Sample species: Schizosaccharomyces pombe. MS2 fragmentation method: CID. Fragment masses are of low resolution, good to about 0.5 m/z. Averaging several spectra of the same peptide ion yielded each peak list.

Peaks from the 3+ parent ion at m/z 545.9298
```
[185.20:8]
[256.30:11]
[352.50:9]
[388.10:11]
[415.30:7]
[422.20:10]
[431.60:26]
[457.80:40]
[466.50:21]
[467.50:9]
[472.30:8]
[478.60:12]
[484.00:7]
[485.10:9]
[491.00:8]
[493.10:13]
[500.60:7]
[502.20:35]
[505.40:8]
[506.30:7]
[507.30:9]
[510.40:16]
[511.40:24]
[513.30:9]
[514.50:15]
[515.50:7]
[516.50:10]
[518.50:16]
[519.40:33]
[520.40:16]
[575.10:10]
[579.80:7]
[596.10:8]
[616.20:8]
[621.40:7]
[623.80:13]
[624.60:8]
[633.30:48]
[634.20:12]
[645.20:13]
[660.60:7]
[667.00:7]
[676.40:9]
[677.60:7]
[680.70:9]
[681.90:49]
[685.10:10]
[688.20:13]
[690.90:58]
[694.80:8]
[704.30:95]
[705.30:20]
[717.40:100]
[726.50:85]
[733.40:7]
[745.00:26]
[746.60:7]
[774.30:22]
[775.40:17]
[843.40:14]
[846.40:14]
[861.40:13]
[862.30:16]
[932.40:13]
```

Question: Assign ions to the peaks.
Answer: y5 at 633.30 | y6 +A at 704.30 | y8 +SA at 862.30 | y12++ at 690.90 | y13++ +A at 726.50 | b2 +AL at 185.20 | b6 at 645.20 | b7 +E at 774.30 | b8 +S at 861.40 | b9 +A at 932.40 | b10++ +A at 502.20 | b13++ +DEL at 680.70 | y12-H2O++ at 681.90 | y13-H2O++ at 717.40 | b8-H2O at 843.40 | b8-H2O++ at 422.20 | b9-H2O++ at 457.80 | y7++ or b7++ at 388.10 | y8++ or b8++ at 431.60 | y5 13C at 634.20 | y6 13C at 705.30

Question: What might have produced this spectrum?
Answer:
  ALAPEYESAADELEK, very strong, 99%

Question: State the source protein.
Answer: Putative protein disulfide-isomerase C1F5.02 (SPAC1F5.02, Q10057), residues 56 to 70.

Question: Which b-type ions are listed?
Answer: b2, b6, b7, b8, b9, b10 and b13.

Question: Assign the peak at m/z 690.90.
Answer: m/z 690.90 is labelled y12++, which refers to the last 12 residues (PEYESAADELEK), charge 2+.